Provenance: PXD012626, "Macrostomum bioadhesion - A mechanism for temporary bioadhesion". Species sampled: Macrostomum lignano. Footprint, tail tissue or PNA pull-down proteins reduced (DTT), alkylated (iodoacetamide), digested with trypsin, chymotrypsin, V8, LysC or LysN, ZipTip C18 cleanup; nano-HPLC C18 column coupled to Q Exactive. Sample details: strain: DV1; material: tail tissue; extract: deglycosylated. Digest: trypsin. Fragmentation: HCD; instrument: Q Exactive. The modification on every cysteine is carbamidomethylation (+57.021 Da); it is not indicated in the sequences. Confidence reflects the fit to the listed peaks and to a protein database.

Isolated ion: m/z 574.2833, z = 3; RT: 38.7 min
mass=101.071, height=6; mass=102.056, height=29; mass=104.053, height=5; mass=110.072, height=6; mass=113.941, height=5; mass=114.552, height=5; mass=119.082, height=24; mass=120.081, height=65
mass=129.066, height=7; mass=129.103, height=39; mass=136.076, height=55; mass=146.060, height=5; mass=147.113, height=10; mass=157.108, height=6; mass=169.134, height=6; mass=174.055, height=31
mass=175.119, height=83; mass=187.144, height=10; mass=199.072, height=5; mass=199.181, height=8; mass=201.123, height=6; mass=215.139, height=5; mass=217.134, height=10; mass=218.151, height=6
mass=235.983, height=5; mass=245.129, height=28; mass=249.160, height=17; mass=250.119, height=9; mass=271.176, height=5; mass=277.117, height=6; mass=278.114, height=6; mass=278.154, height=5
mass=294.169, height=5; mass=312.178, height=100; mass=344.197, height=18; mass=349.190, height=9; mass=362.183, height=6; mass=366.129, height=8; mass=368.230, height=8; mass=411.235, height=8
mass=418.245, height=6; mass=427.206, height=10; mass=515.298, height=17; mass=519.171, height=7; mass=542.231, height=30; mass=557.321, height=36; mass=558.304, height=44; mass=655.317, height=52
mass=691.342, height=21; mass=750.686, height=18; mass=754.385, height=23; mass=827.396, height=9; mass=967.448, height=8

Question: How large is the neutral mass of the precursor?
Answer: 1719.828 Da [(m/z − 1.00728) × 3].

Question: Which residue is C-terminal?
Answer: R, arginine.

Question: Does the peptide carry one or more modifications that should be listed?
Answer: The answer is no.

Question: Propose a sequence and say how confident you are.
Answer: KNYIGDFEVIDDHR
Probability correct: 99%
Other possibilities: none close

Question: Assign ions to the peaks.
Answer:
| m/z | ion |
|---|---|
| 175.12 | y1+ |
| 312.18 | y2+ |
| 427.21 | y3+ |
| 542.23 | y4+ |
| 655.32 | y5+ |
| 754.39 | y6+ |
| 691.34 | b6+ |
| 967.45 | b8+ |
| 157.11 | y1-H2O+ |
| 294.17 | y2-H2O+ |
| 558.30 | b5-H2O+ |
| 250.12 | int(NY-CO) |
| 277.12 | int(FE) |
| 278.11 | int(NY) |
| 102.06 | immonium E |
| 110.07 | immonium H |
| 120.08 | immonium F |
| 136.08 | immonium Y |

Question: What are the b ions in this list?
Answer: b6 and b8.